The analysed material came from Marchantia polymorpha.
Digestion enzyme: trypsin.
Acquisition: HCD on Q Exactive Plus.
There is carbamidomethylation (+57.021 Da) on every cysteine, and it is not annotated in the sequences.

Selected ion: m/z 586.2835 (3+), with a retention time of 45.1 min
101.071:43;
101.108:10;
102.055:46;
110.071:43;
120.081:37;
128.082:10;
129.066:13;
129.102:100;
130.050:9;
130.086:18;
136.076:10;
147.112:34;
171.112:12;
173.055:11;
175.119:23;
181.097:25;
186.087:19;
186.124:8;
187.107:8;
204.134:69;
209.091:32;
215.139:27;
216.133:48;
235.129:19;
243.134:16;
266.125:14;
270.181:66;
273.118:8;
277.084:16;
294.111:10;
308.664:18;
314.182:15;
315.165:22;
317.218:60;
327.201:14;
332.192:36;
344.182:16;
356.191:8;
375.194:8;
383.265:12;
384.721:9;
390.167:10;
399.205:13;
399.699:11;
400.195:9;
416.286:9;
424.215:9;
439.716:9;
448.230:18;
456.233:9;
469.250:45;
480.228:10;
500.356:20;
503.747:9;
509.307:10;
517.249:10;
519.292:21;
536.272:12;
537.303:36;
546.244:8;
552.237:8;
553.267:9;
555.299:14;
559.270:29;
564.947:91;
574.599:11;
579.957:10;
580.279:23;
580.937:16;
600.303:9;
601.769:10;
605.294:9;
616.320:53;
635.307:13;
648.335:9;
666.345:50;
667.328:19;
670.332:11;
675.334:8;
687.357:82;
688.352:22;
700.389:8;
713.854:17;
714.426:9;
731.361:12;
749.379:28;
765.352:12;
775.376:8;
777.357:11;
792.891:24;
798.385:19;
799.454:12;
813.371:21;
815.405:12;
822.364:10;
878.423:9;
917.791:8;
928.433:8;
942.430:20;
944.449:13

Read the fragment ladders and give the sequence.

Precursor m/z 586.2835, charge 3+, neutral mass 1755.829 Da.

The y series is read from the C-terminus and starts from water plus a proton (19.018):
y1 147.112: +128.094 = K
y2 204.134: +57.022 = G
y3 332.192: +128.058 = Q
y4 469.250: +137.058 = H
y5 616.320: +147.070 = F
y6 687.357: +71.037 = A
y7 815.405: +128.048 = Q
y8 944.449: +129.044 = E
Remainder from the last y ion to MH+: 812.39 = an open gap

b series from the N-terminal end, starting value H+ (1.007):
b2 209.091: +208.084 = a gap consistent with A + H
b4 424.215: +215.124 = a gap consistent with K + S
b5 537.303: +113.088 = L/I
b6 666.345: +129.042 = E
b7 813.371: +147.026 = M(+15.99)
b8 942.430: +129.059 = E

Putting the steps together: <gap 208.084><gap 215.124>LEM[+15.9949]EQAFHQGK. This is not a full sequence. Any L could be I.

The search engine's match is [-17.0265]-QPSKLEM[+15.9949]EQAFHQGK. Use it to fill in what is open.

- [-17.0265]-QP: calculated 208.085, observed 208.084
- SK: calculated 215.127, observed 215.124
Whole peptide: calculated 1755.825 Da, measured 1755.829.

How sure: 0.99
Fragment annotation:
129.10	y1-18
564.95	p-64(3+)
687.36	y6
204.13	y2
616.32	y5
666.35	b6
216.13	int SK
102.06	Imm-E
469.25	y4
110.07	Imm-H
101.07	Imm-Q
120.08	Imm-F
332.19	y3
537.30	b5
147.11	y1
209.09	b2
749.38	b7-64
215.14	int LE-28
181.10	a2
580.28	p-18(3+)
315.17	y3-17
813.37	b7
519.29	b5-18
942.43	b8
186.09	int QG
235.13	y4(2+)
798.39	y7-17
130.09	y1-17
308.66	y5(2+)
344.18	y6(2+)
277.08	int EM[+15.9949]
243.13	int LE
314.18	y3-18
266.13	int HQ
944.45	y8
815.41	y7
731.36	y12(2+)
670.33	y6-17
777.36	b13(2+)
399.70	y7-17(2+)
601.77	y10-18(2+)
509.31	a5
101.11	Imm-K
390.17	int LEM[+15.9949]
878.42	b8-64
424.22	b4
648.34	b6-18
186.12	y2-18
187.11	y2-17
546.24	y9(2+)